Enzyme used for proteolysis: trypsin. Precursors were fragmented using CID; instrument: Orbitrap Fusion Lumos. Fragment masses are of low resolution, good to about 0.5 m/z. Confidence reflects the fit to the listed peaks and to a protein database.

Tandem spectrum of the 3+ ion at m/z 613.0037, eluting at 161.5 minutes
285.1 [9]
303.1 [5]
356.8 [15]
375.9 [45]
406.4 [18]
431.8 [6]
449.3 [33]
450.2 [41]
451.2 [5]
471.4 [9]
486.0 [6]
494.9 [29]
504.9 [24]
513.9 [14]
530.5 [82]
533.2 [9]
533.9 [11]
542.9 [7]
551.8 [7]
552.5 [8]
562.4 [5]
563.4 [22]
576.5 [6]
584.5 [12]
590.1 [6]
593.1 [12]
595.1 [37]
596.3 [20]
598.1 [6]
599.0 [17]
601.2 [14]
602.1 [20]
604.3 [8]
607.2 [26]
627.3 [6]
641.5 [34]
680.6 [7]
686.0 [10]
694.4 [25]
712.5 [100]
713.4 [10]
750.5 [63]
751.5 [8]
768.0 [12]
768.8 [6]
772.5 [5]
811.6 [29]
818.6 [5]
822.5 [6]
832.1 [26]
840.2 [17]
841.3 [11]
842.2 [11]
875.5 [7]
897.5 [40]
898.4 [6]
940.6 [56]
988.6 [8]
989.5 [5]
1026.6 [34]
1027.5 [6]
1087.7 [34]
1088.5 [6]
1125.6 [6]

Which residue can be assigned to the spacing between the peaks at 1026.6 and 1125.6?
Subtraction gives 99.0, which matches the residue mass of valine (V) (99.1).

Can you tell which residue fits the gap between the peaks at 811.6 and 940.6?
Subtraction gives 129.0, which matches the residue mass of glutamate (E) (129.0).

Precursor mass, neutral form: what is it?
In daltons, 1835.989, from (m/z − 1.00728) × 3.

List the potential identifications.
(+229.16)-ALGLGAVEFHYFQR
P(correct): 99%
Also possible: nothing close

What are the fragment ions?
303.1 [y2], 450.2 [y3], 750.5 [y5], 897.5 [y6], 449.3 [y6(2+)], 1026.6 [y7], 513.9 [y7(2+)], 1125.6 [y8], 563.4 [y8(2+)], 599.0 [y9(2+)], 627.3 [y10(2+)], 471.4 [b3], 584.5 [b4], 641.5 [b5], 356.8 [b6(2+)], 811.6 [b7], 406.4 [b7(2+)], 940.6 [b8], 1087.7 [b9], 768.0 [b12(2+)], 832.1 [b13(2+)], 285.1 [y2-H2O], 504.9 [y7-H2O(2+)], 590.1 [y9-H2O(2+)], 375.9 [y5(2+) or y8(3+)], 694.4 [b11(2+) or b6-H2O], 712.5 [b6 or y12(2+)], 607.2 [precursor-H2O(3+)], 451.2 [y3+i], 751.5 [y5+i], 898.4 [y6+i], 1027.5 [y7+i], 1088.5 [b9+i]

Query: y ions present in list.
y2, y3, y5, y6, y7, y8, y9 and y10.